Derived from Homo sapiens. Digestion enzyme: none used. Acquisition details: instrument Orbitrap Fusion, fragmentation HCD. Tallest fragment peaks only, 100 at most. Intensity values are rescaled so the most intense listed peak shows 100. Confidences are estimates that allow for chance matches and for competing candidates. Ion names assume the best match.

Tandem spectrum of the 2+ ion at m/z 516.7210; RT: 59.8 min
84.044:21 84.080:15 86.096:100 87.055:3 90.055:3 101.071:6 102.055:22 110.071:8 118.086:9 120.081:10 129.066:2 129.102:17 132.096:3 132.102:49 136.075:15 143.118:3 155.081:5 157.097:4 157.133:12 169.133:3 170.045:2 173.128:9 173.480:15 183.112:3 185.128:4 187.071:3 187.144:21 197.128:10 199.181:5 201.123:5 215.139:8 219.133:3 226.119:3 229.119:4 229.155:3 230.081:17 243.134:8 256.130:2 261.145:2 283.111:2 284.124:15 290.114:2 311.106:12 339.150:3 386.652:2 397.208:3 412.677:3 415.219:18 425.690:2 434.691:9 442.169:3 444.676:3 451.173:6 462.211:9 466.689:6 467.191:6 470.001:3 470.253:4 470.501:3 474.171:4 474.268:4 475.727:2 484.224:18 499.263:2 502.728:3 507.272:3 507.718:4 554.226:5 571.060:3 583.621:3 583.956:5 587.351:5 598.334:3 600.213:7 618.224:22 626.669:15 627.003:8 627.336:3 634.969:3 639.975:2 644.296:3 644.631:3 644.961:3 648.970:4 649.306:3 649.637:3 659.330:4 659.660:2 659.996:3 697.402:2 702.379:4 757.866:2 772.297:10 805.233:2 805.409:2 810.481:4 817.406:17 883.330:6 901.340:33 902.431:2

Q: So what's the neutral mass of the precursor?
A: That works out to 1031.427 Da: (m/z − 1.00728) × 2.

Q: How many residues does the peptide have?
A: Number of residues: 9.

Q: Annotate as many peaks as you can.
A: 132.102 y1 +L | 261.145 y2 +E | 415.219 y4 +PG | 311.106 b2 +YM[+15.9949] | 474.171 b3 +Y | 618.224 b5 +GS | 772.297 b7 +PG | 901.340 b8 +E | 243.134 y2-H2O | 397.208 y4-H2O | 467.191 b4-CH4SO | 554.226 b5-CH4SO | 600.213 b5-H2O | 883.330 b8-H2O | 283.111 a2 | 507.718 precursor-H2O^2 | 284.124 int(PGE) | 84.044 E-H2O immonium | 86.096 L/I immonium | 102.055 E immonium | 136.075 Y immonium

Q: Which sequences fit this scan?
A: YM[+15.9949]YGSPGEL 99%
Apparently also in the isolation window: TLDDLREGI/2 at m/z 516.27, with 215.139 b2 | 474.268 y4 | 587.351 y5 | 702.379 y6 | 817.406 y7